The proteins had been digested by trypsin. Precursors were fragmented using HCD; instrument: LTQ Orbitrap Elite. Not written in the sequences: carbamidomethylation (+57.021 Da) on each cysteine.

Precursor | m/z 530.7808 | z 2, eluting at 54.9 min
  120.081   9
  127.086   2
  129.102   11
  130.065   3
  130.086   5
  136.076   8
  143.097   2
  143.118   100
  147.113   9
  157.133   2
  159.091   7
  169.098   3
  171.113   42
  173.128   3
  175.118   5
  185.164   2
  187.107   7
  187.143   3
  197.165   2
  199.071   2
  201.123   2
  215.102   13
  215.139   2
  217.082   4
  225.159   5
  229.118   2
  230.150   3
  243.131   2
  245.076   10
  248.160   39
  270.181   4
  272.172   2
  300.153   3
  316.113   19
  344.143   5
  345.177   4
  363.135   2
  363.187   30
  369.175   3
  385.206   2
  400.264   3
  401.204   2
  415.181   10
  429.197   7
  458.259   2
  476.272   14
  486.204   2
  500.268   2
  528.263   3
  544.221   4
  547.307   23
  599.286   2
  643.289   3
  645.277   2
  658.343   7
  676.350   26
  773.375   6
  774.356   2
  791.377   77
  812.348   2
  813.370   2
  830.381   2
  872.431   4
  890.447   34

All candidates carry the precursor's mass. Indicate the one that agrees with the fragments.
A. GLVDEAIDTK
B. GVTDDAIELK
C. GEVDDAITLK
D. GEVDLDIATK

Answer: A (GLVDEAIDTK).

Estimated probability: 0.99
Interpreted peaks:
147.113  y1+
248.160  y2+
363.187  y3+
476.272  y4+
547.307  y5+
676.350  y6+
791.377  y7+
890.447  y8+
171.113  b2+
270.181  b3+
385.206  b4+
129.102  y1-H2O+
130.086  y1-NH3+
230.150  y2-H2O+
345.177  y3-H2O+
458.259  y4-H2O+
658.343  y6-H2O+
774.356  y7-NH3+
872.431  y8-H2O+
143.118  a2+
187.107  VD-CO internal
199.071  DT-H2O internal
201.123  ID-CO internal
215.102  VD internal
217.082  DT internal
229.118  ID internal
245.076  DE internal
300.153  AID internal
316.113  DEA internal
344.143  VDE internal
401.204  AIDT internal
415.181  VDEA internal
429.197  DEAI internal